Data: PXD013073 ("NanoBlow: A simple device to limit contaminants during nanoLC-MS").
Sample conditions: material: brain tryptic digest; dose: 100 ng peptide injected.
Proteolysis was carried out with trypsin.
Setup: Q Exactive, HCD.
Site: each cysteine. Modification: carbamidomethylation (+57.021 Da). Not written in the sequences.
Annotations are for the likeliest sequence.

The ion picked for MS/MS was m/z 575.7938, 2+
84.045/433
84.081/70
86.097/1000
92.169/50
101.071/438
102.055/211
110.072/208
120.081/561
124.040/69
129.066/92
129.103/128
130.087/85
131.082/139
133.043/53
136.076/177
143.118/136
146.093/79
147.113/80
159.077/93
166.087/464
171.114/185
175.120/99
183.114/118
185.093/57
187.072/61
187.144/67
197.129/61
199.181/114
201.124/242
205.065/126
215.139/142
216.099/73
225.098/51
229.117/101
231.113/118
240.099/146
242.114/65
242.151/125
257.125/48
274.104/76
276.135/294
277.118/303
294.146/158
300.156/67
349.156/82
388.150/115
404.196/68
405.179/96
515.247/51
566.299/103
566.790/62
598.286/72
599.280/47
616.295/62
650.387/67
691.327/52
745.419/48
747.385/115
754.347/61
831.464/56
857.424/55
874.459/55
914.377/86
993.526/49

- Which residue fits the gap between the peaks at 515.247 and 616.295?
  The difference is 101.048, which corresponds to threonine (T), residue mass 101.048.

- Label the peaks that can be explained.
  84.045: imm. E-H2O, 86.097: imm. L/I, 101.071: imm. Q, 102.055: imm. E, 120.081: imm. F, 143.118: a2+, 166.087: y1+, 171.114: b2+, 274.104: internal-GES, 276.135: y2-H2O+, 277.118: y2-NH3+, 294.146: y2+, 300.156: b3+, 404.196: y3-H2O+, 405.179: y3-NH3+, 515.247: b5+, 566.790: prec-H2O++, 598.286: b6-H2O+, 616.295: b6+

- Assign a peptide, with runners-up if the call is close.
  LGESQTLQQF
Match confidence: 99%